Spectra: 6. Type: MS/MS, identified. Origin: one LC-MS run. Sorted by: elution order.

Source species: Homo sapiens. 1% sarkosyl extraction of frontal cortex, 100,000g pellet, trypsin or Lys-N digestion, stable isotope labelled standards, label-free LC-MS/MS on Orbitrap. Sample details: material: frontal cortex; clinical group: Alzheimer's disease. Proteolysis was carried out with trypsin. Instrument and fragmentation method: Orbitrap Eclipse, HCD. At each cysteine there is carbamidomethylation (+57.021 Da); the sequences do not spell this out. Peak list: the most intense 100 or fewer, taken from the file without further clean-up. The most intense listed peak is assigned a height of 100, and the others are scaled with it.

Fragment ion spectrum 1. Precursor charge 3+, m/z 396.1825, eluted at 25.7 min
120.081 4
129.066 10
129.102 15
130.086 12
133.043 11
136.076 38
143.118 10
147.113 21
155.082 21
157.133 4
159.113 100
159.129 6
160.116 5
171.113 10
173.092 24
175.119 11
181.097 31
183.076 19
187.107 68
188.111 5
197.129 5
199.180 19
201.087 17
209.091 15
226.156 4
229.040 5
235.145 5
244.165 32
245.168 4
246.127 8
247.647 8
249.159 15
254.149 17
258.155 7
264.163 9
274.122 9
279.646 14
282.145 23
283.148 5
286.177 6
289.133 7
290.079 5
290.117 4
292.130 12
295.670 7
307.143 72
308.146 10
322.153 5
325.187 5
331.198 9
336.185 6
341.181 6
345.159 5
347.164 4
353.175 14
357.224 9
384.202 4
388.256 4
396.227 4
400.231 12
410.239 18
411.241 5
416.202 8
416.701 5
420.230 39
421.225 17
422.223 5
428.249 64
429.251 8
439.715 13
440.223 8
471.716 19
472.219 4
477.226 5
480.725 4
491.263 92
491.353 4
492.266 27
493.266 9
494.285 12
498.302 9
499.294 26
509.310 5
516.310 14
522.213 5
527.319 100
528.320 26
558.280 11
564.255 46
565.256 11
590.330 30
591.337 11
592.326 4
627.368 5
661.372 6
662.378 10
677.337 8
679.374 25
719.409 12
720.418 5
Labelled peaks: [(175.12, "y1 +R"), (322.15, "y2 +M(ox)"), (421.23, "y3 +V"), (558.28, "y4 +H"), (279.65, "y4²⁺"), (336.19, "y5²⁺ +I"), (416.20, "y6²⁺ +C"), (480.73, "y7²⁺ +E"), (258.16, "y2-CH4SO"), (357.22, "y3-CH4SO"), (494.29, "y4-CH4SO"), (247.65, "y4-CH4SO²⁺"), (384.20, "y6-CH4SO²⁺"), (471.72, "y7-H2O²⁺"), (209.09, "b2-H2O"), (133.04, "C(cam) immonium"), (416.70, "y6²⁺ M+1"), (472.22, "y7-H2O²⁺ M+1")]
Likeliest peptide: EPECIHVM(ox)R (90%)
Mods: oxidation on M8; Theoretical neutral mass: 1185.5271 Da; Backbone bonds with an ion: 7 of 8
Probably co-isolated: EAVAICK, charge 2, m/z 395.71; its peaks: y1 147.11, b2 201.09, y2 307.14, y3 420.23, y4 491.26, y5 590.33, y6 661.37

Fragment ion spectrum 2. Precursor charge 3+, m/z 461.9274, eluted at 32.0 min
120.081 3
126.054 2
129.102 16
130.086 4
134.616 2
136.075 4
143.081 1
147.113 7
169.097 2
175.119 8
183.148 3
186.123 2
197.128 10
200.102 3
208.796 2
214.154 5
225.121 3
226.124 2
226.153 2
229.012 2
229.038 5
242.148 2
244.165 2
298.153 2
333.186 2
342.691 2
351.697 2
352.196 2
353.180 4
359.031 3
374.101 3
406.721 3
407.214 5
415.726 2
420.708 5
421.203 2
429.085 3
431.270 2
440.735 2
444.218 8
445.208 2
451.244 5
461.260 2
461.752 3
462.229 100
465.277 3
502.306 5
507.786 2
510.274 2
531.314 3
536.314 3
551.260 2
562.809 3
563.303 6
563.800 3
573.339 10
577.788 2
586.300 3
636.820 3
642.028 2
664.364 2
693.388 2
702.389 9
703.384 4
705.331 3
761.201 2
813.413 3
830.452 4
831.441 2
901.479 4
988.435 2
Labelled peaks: [(175.12, "y1 +R"), (431.27, "y3 +QK"), (502.31, "y4 +A"), (573.34, "y5 +A"), (702.39, "y6 +E"), (351.70, "y6²⁺"), (830.45, "y7 +Q"), (415.73, "y7²⁺"), (901.48, "y8 +A"), (451.24, "y8²⁺"), (507.79, "y9²⁺ +L"), (242.15, "b2 +QL"), (342.69, "y6-H2O²⁺"), (813.41, "y7-NH3"), (406.72, "y7-H2O²⁺"), (407.21, "y7-NH3²⁺"), (562.81, "y10-H2O²⁺"), (563.30, "y10-NH3²⁺"), (225.12, "b2-NH3"), (352.20, "b3-H2O"), (353.18, "b3-NH3"), (465.28, "b4-H2O"), (536.31, "b5-H2O"), (664.36, "b6-H2O"), (214.15, "a2"), (143.08, "internal AA"), (200.10, "internal AQ"), (563.80, "y10-NH3²⁺ M+1")]
Likeliest peptide: QLQLAQEAAQKR (99%)
Mods: none; Theoretical neutral mass: 1382.7630 Da; Backbone bonds with an ion: 9 of 11

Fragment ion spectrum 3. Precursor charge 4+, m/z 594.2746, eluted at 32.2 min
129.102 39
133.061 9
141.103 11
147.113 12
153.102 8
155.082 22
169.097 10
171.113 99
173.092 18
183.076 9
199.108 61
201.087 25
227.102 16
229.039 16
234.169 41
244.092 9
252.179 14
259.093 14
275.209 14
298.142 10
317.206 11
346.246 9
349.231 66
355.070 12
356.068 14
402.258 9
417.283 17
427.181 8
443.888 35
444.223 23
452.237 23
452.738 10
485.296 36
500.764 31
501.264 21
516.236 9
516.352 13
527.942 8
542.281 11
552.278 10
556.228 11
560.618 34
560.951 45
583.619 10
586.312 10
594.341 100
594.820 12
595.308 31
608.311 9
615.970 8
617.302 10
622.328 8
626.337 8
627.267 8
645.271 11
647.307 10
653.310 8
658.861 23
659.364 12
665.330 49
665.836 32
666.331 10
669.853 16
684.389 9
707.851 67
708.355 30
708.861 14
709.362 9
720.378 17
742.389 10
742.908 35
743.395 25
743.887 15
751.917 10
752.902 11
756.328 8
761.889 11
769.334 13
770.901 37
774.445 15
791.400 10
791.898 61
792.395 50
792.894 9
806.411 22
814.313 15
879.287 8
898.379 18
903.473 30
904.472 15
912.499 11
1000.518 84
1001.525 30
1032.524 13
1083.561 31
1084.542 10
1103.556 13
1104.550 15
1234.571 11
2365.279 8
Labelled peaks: [(147.11, "y1 +K"), (275.21, "y2 +K"), (346.25, "y3 +A"), (417.28, "y4 +A"), (516.35, "y5 +V"), (774.45, "y7 +EE"), (903.47, "y8 +E"), (452.24, "y8²⁺"), (1032.52, "y9 +E"), (1103.56, "y10 +A"), (552.28, "y10²⁺"), (665.33, "y12²⁺ +PE"), (443.89, "y12³⁺"), (201.09, "b2 +EA"), (129.10, "y1-H2O"), (183.08, "b2-H2O"), (769.33, "b7-H2O"), (898.38, "b8-H2O"), (627.27, "b11-H2O²⁺"), (173.09, "a2"), (444.22, "y12³⁺ M+1"), (452.74, "y8²⁺ M+1"), (665.84, "y12²⁺ M+1"), (904.47, "y8 M+1"), (1104.55, "y10 M+1")]
Likeliest peptide: EAAEEKEEEPEAEEEEVAAKK (99%)
Mods: none; Theoretical neutral mass: 2373.0707 Da; Backbone bonds with an ion: 11 of 20

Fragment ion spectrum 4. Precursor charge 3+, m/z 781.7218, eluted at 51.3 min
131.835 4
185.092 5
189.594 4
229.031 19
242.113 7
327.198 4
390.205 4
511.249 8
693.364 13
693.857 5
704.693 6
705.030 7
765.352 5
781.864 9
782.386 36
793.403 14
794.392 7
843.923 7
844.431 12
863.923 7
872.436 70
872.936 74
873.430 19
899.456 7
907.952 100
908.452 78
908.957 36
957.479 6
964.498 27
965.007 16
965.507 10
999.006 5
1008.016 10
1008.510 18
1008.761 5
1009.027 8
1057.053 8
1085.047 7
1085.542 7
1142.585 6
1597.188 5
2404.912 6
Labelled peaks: [(390.21, "y4"), (1142.59, "y11"), (693.36, "y13²⁺ +SR"), (793.40, "y15²⁺ +AE"), (843.92, "y16²⁺ +T"), (872.44, "y17²⁺ +G"), (907.95, "y18²⁺ +A"), (964.50, "y19²⁺ +L"), (1008.02, "y20²⁺ +S"), (704.69, "y21³⁺ +P"), (1085.05, "y22²⁺ +G"), (899.46, "y9-H2O"), (863.92, "y17-NH3²⁺"), (999.01, "y20-H2O²⁺"), (511.25, "b6-H2O"), (185.09, "internal PS"), (242.11, "internal SGP"), (705.03, "y21³⁺ M+1"), (844.43, "y16²⁺ M+1"), (872.94, "y17²⁺ M+1"), (873.43, "y17²⁺ M+2"), (908.45, "y18²⁺ M+1"), (908.96, "y18²⁺ M+2"), (965.01, "y19²⁺ M+1"), (965.51, "y19²⁺ M+2"), (1008.51, "y20²⁺ M+1"), (1085.54, "y22²⁺ M+1")]
Likeliest peptide: SSGPSLAGTAESRPQTPLSEASGR (90%)
Mods: none; Theoretical neutral mass: 2342.1462 Da; Backbone bonds with an ion: 11 of 23

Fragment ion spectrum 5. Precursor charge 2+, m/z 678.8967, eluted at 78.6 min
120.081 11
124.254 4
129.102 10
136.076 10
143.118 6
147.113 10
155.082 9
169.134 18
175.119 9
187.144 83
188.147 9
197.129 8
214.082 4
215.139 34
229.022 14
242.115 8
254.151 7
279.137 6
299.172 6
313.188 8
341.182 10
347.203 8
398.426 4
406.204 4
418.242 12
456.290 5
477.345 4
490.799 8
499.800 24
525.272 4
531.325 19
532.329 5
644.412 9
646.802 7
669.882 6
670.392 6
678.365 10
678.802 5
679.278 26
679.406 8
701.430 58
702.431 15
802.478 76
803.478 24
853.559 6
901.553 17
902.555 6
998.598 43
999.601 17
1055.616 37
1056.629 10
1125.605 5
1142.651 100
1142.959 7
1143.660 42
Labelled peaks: [(175.12, "y1 +R"), (347.20, "y3 +TA"), (418.24, "y4 +A"), (531.33, "y5 +L"), (644.41, "y6 +L"), (701.43, "y7 +G"), (802.48, "y8 +T"), (901.55, "y9 +V"), (998.60, "y10 +P"), (499.80, "y10²⁺"), (1055.62, "y11 +G"), (1142.65, "y12 +S"), (215.14, "b2 +TL"), (490.80, "y10-H2O²⁺"), (197.13, "b2-H2O"), (341.18, "b4-H2O"), (187.14, "a2"), (155.08, "internal GP"), (242.12, "internal SGP"), (254.15, "internal GPV"), (188.15, "a2 M+1"), (532.33, "y5 M+1"), (702.43, "y7 M+1"), (803.48, "y8 M+1"), (902.56, "y9 M+1"), (999.60, "y10 M+1"), (1143.66, "y12 M+1")]
Likeliest peptide: TLSGPVTGLLATAR (99%)
Mods: none; Theoretical neutral mass: 1355.7773 Da; Backbone bonds with an ion: 11 of 13

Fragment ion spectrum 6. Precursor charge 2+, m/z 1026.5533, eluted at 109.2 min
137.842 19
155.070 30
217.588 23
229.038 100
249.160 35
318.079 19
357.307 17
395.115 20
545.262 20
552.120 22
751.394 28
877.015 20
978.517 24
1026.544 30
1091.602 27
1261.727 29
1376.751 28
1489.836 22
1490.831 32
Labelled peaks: [(751.39, "y7"), (978.52, "y9 +NI"), (1091.60, "y10 +I"), (1261.73, "y12 +GI"), (1376.75, "y13 +D"), (1489.84, "y14 +I"), (545.26, "b6-H2O"), (249.16, "a2"), (1490.83, "y14 M+1")]
Likeliest peptide: YLASGAIDGIINIFDIATGK (90%)
Mods: none; Theoretical neutral mass: 2051.0939 Da; Backbone bonds with an ion: 6 of 19